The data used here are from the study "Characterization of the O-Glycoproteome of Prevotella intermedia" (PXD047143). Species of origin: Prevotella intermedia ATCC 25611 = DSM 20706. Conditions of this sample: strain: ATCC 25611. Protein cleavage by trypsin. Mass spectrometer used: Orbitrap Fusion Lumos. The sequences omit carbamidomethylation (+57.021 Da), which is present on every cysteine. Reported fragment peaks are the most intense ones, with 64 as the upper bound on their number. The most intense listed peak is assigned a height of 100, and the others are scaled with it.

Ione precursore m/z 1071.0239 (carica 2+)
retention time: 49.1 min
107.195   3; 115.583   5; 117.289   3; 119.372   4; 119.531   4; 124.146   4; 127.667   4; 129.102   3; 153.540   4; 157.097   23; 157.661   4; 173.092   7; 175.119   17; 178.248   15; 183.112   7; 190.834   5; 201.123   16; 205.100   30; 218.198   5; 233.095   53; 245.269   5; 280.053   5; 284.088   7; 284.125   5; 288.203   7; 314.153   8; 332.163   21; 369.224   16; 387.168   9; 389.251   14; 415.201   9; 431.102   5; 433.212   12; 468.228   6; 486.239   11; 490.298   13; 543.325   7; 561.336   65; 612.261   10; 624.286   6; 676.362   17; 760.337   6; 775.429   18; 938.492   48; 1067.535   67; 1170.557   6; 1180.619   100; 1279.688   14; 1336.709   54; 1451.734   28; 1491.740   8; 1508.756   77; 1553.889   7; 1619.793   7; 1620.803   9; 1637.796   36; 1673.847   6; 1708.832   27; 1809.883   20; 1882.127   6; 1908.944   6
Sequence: TMVTAEGDGVIEYVDATTIR [0.99]
Formula: C91H149N23O34S | Mass error: -1.2 ppm | Share of listed intensity explained: 84% | Cleavages seen: 18 of 19 | Protein match: DNA-directed RNA polymerase (rpoB, K4LMZ7) | Protein positions: 666-685 | Taxon: Prevotella intermedia | Measured neutral mass: 2140.033 Da
Peaks accounted for:
107.195   3 <?>; 115.583   5 <?>; 117.289   3 <?>; 119.372   4 <?>; 119.531   4 <?>; 124.146   4 <?>; 127.667   4 <?>; 129.102   3 <internal-GV-28>; 153.540   4 <?>; 157.097   23 <internal-GV>; 157.661   4 <?>; 173.092   7 <internal-TA>; 175.119   17 <y1>; 178.248   15 <?>; 183.112   7 <internal-VT-18>; 190.834   5 <?>; 201.123   16 <internal-VT>; 205.100   30 <a2>; 218.198   5 <?>; 233.095   53 <b2>; 245.269   5 <?>; 280.053   5 <?>; 284.088   7 <?>; 284.125   5 <?>; 288.203   7 <y2>; 314.153   8 <b3-18>; 332.163   21 <b3>; 369.224   16 <?>; 387.168   9 <?>; 389.251   14 <y3>; 415.201   9 <b4-18>; 431.102   5 <?>; 433.212   12 <b4>; 468.228   6 <?>; 486.239   11 <b5-18>; 490.298   13 <y4>; 543.325   7 <y5-18>; 561.336   65 <y5>; 612.261   10 <?>; 624.286   6 <?>; 676.362   17 <y6>; 760.337   6 <?>; 775.429   18 <y7>; 938.492   48 <y8>; 1067.535   67 <y9>; 1170.557   6 <?>; 1180.619   100 <y10>; 1279.688   14 <y11>; 1336.709   54 <y12>; 1451.734   28 <y13>; 1491.740   8 <y14-17>; 1508.756   77 <y14>; 1553.889   7 <?>; 1619.793   7 <y15-18>; 1620.803   9 <y15-18 isotope>; 1637.796   36 <y15>; 1673.847   6 <?>; 1708.832   27 <y16>; 1809.883   20 <y17>; 1882.127   6 <?>; 1908.944   6 <y18>